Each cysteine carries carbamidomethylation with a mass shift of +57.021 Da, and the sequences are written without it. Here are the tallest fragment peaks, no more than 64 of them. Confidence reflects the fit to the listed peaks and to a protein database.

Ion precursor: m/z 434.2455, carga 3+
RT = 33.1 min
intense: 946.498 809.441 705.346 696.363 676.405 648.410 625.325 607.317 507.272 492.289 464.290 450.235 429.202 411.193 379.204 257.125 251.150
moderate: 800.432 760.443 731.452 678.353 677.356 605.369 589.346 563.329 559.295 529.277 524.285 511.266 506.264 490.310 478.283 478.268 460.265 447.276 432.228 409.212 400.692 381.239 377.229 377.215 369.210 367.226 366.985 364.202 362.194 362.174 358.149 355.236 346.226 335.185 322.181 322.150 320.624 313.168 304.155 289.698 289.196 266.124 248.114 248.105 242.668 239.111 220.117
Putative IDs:
1. LLQHLAPVATHT, 99%
Modified residues: none
Chemical formula: C59H97N17O16
Error: -11.7 ppm
Matched intensity: 59%
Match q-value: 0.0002
Protein match: Inositol polyphosphate 1-phosphatase (INPP1, P21327)
Protein positions: 389-400
Species: Bos taurus
Residues the ladder does not order: L1-Q3, P7-V8, A9-T10, H11-T12
Peaks accounted for:
239.11 y2-18
251.15 int. HL
257.13 y2
266.12 int. QH
304.16 y6-18^2+
313.17 y6^2+
355.24 b3
369.21 int. PVAT
379.20 int. LQH
411.19 y4-18
429.20 y4
492.29 b4
506.26 int. PVATH
529.28 y10-17^2+
605.37 b5
607.32 y6-18
625.33 y6
648.41 a6
676.41 b6
678.35 y7-18
696.36 y7
809.44 y8
946.50 y9

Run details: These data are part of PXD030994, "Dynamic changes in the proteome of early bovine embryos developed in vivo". The sample is from Bos taurus. Embryo pools lysed, reduced, alkylated and Trypsin/LysC digested with PreOmics iST kit; one embryo-equivalent (~300 ng) on Aurora C18 nanoLC column, 120 min gradient, timsTOF Pro DDA-PASEF; spectral counting quantification. The sample: strain: Holstein (donor dams); material: pooled embryos; setting: developed in vivo; time: 8-12 cell stage. The protease used was trypsin. Spectra from timsTOF Pro.